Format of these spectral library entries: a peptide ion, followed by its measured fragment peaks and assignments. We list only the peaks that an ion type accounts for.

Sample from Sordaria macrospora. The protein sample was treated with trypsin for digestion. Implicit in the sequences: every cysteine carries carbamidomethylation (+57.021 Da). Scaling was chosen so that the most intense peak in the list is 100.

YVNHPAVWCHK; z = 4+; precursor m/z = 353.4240
129.102,13 = y1-H2O
136.076,100 = Y immonium
141.102,5 = internal PA-CO
147.113,5 = y1
159.091,18 = W immonium
169.097,11 = internal PA
214.118,2 = internal VN
224.114,5 = internal NH-CO
235.118,3 = internal HP
235.143,16 = a2
252.109,22 = internal NH
266.162,6 = y2-H2O
268.166,5 = internal PAV
284.171,12 = y2
298.097,7 = internal CH
351.177,5 = internal VNH
420.199,7 = internal NHPA
426.190,1 = y3-H2O
427.177,1 = y3-NH3
444.202,15 = y3
449.220,3 = y7++
484.176,2 = internal WCH
630.281,24 = y4
729.345,10 = y5
751.331,2 = internal PAVWCH
800.373,6 = y6
897.430,20 = y7
Reliability: very high

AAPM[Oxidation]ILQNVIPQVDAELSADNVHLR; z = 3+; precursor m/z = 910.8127
198.124,3 = internal PQ-CO
214.118,3 = internal NV
226.118,25 = internal PQ
245.095,18 = internal PM[Oxidation]
288.203,5 = y2
325.187,14 = internal PQV
342.176,6 = internal QNV
358.179,19 = internal PM[Oxidation]I
387.169,5 = b4
425.262,10 = y3
440.214,22 = internal PQVD
455.262,6 = internal LQNV
471.264,14 = internal PM[Oxidation]IL
500.253,7 = b5
511.252,9 = internal PQVDA
524.331,3 = y4
599.323,12 = internal PM[Oxidation]ILQ
613.336,9 = b6
638.372,18 = y5
640.293,18 = internal PQVDAE
713.365,14 = internal PM[Oxidation]ILQN
741.393,5 = b7
753.391,21 = y6
824.434,27 = y7
855.437,6 = b8
937.483,5 = b9-NH3
954.509,14 = b9
1024.553,41 = y9
1050.566,4 = b10-NH3
1067.593,14 = b10
1135.574,3 = y10-H2O
1153.593,24 = y10
1224.635,23 = y11
1339.658,42 = y12
1438.728,26 = y13
1645.825,8 = y15-H2O
1663.841,100 = y15
1776.907,15 = y16
Reliability: very high

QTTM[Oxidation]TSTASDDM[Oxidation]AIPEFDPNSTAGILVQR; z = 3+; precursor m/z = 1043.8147
227.102,10 = internal PE
303.177,4 = y2
374.170,4 = internal PEF
378.094,2 = internal DDM[Oxidation]
402.244,4 = y3
465.127,4 = internal SDDM[Oxidation]
489.198,20 = internal PEFD
515.331,12 = y4
561.227,1 = b5-H2O
562.218,4 = b5-NH3
579.244,1 = b5
685.433,8 = y6
749.312,4 = b7-H2O
756.468,6 = y7
767.308,1 = b7
820.352,3 = b8-H2O
838.350,4 = b8
857.518,3 = y8
925.386,1 = b9
944.537,4 = y9
1040.438,1 = b10
1058.581,2 = y10
1155.654,64 = y11
1270.663,7 = y12
1284.464,2 = b12-H2O
1355.490,2 = b13-H2O
1373.511,2 = b13
1417.720,5 = y13
1468.580,3 = b14-H2O
1626.781,1 = y15-NH3
1643.833,100 = y15
Reliability: very high